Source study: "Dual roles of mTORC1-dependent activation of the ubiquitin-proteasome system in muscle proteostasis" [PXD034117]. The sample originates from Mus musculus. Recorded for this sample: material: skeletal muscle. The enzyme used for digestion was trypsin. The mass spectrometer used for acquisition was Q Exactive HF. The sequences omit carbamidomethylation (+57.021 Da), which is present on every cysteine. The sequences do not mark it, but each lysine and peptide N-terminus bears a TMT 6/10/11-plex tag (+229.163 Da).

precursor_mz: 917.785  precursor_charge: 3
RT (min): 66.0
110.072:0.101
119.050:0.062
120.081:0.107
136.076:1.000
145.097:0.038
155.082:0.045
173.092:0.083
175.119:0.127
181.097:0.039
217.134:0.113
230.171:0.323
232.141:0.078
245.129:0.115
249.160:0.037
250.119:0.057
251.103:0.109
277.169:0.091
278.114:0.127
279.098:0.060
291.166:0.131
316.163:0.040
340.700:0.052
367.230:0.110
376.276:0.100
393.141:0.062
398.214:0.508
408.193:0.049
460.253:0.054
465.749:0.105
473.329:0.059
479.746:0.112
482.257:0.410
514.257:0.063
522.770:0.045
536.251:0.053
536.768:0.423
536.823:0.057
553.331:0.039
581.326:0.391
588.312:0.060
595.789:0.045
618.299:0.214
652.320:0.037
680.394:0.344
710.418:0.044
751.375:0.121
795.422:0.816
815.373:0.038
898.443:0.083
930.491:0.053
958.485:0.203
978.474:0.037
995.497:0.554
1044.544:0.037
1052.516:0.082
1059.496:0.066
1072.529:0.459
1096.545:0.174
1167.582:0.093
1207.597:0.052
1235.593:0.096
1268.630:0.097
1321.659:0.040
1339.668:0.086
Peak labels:
y(1)+ +R	175.119
y(6)+	815.373
y(6)++	408.193
y(8)+ +PF	1059.496
b(1)+ +H	367.230
b(2)+ +D	482.257
b(3)+ +V	581.326
b(3)++	291.166
b(4)+ +V	680.394
b(4)++	340.700
b(5)+ +D	795.422
b(5)++	398.214
b(6)+ +Y	958.485
b(6)++	479.746
b(7)+ +N	1072.529
b(7)++	536.768
b(8)+ +Y	1235.593
b(8)++	618.299
y(4)-CH4SO+	460.253
y(5)-CH4SO+	588.312
y(6)-CH4SO+	751.375
y(7)-CH4SO+	898.443
y(8)-CH4SO+	995.497
y(9)-CH4SO+	1096.545
y(10)-CH4SO+	1167.582
y(11)-CH4SO+	1268.630
y(12)-CH4SO+	1339.668
a(3)+	553.331
a(6)+	930.491
a(8)+	1207.597
int(AT-CO)	145.097
int(AT-H2O)	155.082
int(AT)	173.092
int(PF-CO)	217.134
int(PF)	245.129
int(YN-CO)	250.119
int(DY-CO)	251.103
int(YN)	278.114
int(DY)	279.098
int(DYN)	393.141
int(PFYQ)	536.251
imm(H)	110.072
imm(F)	120.081
imm(Y)	136.076
tag ion	230.171
Candidate: HDVVDYNYLATATPFYQTTM[Oxidation]R
Confidence: firm, 99%
PTMs: oxidation on M20
Elemental formula: C121[13C]4H184N29[15N]O38S
Explained intensity: 88%
Backbone bonds with an ion: 11 of 20
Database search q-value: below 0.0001
Measured neutral mass: 2750.333 Da